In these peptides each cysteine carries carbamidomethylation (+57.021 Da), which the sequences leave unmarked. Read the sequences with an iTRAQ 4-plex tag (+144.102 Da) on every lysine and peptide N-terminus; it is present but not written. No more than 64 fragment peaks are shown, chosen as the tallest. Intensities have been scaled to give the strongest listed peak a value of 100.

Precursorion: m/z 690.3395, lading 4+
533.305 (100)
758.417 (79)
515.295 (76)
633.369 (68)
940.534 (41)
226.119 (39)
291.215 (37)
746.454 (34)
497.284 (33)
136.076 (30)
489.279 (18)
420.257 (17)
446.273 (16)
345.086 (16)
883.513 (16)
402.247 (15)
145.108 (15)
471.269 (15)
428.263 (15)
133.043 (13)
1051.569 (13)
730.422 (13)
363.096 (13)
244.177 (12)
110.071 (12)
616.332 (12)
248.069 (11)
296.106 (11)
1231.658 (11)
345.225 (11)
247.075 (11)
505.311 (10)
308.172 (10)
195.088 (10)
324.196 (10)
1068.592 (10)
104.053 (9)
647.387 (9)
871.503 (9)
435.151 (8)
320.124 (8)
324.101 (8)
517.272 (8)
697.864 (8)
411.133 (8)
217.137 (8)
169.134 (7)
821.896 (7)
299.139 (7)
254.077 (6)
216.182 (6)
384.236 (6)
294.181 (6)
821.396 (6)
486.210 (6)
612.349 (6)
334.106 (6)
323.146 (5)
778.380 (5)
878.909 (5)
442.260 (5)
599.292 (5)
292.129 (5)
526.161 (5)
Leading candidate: VTTSPQIMDSCYYQGHIVNEK - 0.99
Modified residues: only the fixed ones
Chemical formula: C114[13C]6H188N30[15N]2O38S2
Calculated mass: 2757.3346 Da
Error: -2.1 ppm
Bonds covered: 17 of 20
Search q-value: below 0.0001
From protein: Disintegrin and metalloproteinase domain-containing protein 28 (Adam28, Q9JLN6)
Location: 97-117
Fragment matches: 533.305 (b4), 758.417 (b6), 515.295 (b4-18), 633.369 (y4), 940.534 (y7), 226.119 (internal-PQ), 291.215 (y1), 746.454 (y5), 136.076 (imm(Y)), 420.257 (y2), 446.273 (b3), 345.086 (internal-DSC-18), 883.513 (y6), 402.247 (y2-18), 145.108 (tag ion), 428.263 (b3-18), 133.043 (imm(C(cam))), 1051.569 (y8-17), 730.422 (a6), 363.096 (internal-DSC), 244.177 (b1), 110.071 (imm(H)), 616.332 (y9(2+)), 248.069 (internal-SC), 296.106 (internal-CY-28), 1231.658 (y9), 345.225 (b2), 247.075 (internal-MD), 505.311 (a4), 308.172 (internal-GHI), 195.088 (internal-GH), 1068.592 (y8), 104.053 (imm(M)), 871.503 (b7), 324.101 (internal-CY), 517.272 (y3-17), 697.864 (y10(2+)), 411.133 (internal-SCY), 821.896 (y12(2+) 13C), 216.182 (a1), 821.396 (y12(2+)), 486.210 (internal-YQGH), 612.349 (b5-18), 334.106 (internal-MDS), 323.146 (internal-QGH), 878.909 (y13(2+)), 442.260 (y6(2+)), 292.129 (internal-YQ), 526.161 (internal-DSCY)

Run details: organism=Mus musculus. The protease here was trypsin. MS instrument: Q Exactive.